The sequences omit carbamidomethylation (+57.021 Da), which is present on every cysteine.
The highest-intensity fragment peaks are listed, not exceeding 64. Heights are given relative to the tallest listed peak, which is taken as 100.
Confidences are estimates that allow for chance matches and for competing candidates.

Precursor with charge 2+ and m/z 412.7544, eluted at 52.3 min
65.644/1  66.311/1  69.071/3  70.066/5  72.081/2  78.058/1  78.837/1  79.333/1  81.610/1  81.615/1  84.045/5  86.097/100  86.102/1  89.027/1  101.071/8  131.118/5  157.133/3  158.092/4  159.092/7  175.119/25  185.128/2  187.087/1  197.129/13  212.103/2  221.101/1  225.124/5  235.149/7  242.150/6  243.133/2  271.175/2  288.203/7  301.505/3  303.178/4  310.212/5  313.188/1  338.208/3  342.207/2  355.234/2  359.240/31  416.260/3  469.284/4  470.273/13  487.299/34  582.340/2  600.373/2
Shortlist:
- (-17.03)-QLIQALR	0.99
Chemical formula: C37H65N11O10 | Calculated monoisotopic mass: 823.4916 Da | Bonds covered: 5 of 6 | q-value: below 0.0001 | Protein match: Lrp/AsnC family transcriptional regulator (OGH68_21075, A0ABY6IBX4) | Measured neutral mass: 823.494 Da
Identified fragments: Imm-L/I (86.097), y4 (487.299), y3 (359.240), y1 (175.119), a2 (197.129), y4-NH3 (470.273), Imm-Q (101.071), y2 (288.203), internal IQ (242.150), b2 (225.124), a3 (310.212), a1 (84.045), y1-NH3 (158.092), internal AL-CO (157.133), b3 (338.208), internal AL (185.128), y2-NH3 (271.175), internal LIQ (355.234), internal IQA (313.188)

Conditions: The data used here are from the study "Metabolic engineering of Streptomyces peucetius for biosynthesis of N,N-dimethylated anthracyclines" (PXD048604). The sample comes from Streptomyces peucetius subsp. caesius. Proteolytic enzyme: trypsin. The measurements used Q Exactive HF as the mass spectrometer and HCD for fragmentation.